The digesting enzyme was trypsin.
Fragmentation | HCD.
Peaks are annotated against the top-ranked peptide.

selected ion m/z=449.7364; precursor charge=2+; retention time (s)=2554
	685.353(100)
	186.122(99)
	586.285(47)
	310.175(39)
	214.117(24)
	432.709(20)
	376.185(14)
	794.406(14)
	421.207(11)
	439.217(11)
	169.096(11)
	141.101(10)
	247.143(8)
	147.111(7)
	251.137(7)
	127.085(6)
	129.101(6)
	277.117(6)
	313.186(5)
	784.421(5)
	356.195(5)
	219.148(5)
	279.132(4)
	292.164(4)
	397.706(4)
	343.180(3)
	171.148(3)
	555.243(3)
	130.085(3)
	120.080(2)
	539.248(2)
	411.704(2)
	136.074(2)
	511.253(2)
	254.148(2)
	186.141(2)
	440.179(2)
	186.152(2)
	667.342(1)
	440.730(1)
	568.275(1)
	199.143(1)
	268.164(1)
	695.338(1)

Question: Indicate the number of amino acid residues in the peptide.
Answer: 7 residues.

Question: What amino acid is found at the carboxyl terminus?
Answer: Lysine (K)

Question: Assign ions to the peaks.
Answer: y1 at 147.111, y2 at 310.175, y3 at 439.217, y4 at 586.285, y5 at 685.353, y5²⁺ at 343.180, y6 at 784.421, b2 at 214.117, b3 at 313.186, y1-H2O at 129.101, y1-NH3 at 130.085, y2-H2O at 292.164, y3-H2O at 421.207, y4-H2O at 568.275, y5-H2O at 667.342, a2 at 186.122, precursor-H2O²⁺ at 440.730, VV-CO internal at 171.148, VV internal at 199.143, VF-CO internal at 219.148, VF internal at 247.143, FE internal at 277.117, VFE internal at 376.185, FEY internal at 440.179, VFEY internal at 539.248, Imm-F at 120.080, Imm-Y at 136.074

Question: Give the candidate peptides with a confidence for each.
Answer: NVVFEYK
Certainty: secure, 99%